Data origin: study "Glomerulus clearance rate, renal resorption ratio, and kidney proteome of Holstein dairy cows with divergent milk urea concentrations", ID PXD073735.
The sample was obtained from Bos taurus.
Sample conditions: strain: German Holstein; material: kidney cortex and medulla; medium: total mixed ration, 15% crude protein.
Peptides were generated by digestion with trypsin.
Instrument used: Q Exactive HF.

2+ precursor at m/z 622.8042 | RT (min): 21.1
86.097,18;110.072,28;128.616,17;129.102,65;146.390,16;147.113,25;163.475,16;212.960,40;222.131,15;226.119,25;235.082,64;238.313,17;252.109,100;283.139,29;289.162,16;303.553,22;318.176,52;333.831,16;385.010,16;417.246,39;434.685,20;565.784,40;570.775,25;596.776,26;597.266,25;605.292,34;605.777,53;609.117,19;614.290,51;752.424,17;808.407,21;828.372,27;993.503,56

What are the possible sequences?
NHGQDYLVGNK - high, 99%

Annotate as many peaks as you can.
| m/z | ion |
|---|---|
| 86.097 | immonium L/I |
| 110.072 | immonium H |
| 129.102 | y1-H2O |
| 147.113 | y1 |
| 235.082 | b2-NH3 |
| 252.109 | b2 |
| 318.176 | y3 |
| 417.246 | y4 |
| 565.784 | y10 2+ |
| 614.290 | p-NH3 2+ |
| 828.372 | b7 |
| 993.503 | y9 |

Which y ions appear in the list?
y1, y3, y4, y9 and y10.

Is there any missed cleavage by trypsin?
Missed sites: 0.

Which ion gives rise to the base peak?
The peak at m/z 252.109 is assigned to b2, which represents the first 2 residues (NH), charge 1+.